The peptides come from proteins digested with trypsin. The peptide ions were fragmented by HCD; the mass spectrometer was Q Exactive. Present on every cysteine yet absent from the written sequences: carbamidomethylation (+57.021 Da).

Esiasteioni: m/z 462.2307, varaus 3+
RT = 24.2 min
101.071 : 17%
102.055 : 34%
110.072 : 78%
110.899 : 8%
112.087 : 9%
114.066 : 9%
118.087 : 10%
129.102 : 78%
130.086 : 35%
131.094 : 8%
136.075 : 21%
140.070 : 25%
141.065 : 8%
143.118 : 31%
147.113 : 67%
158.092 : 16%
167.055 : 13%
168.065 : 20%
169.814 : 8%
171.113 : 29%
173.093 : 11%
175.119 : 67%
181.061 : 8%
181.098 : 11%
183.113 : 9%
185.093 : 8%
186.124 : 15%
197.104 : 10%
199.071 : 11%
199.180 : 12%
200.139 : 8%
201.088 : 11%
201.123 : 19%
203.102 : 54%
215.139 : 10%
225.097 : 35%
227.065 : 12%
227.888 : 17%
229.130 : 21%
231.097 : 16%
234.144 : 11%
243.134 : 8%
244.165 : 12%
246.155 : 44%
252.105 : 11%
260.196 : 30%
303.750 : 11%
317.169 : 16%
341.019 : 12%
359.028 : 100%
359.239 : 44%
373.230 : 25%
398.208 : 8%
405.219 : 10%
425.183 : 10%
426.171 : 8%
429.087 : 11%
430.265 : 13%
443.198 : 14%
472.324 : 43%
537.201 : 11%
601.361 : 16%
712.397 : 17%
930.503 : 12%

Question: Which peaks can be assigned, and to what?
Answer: 101.071 imm(Q), 102.055 imm(E), 110.072 imm(H), 112.087 imm(R-NH3), 158.092 y1-NH3, 175.119 y1, 203.102 a2, 229.130 y2-NH3, 231.097 b2, 246.155 y2, 359.239 y3, 426.171 SHNS internal, 472.324 y4, 601.361 y5, 712.397 y6-NH3, 930.503 y8

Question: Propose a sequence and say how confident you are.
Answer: TESHNSQELIAR (99%)

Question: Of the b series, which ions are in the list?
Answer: b2.

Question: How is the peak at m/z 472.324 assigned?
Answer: m/z 472.324: y4, the last 4 residues (LIAR), charge 1+.

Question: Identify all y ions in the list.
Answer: y1, y2, y3, y4, y5 and y8.

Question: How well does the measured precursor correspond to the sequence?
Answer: Theory gives m/z 462.2320; the error is then -2.9 ppm.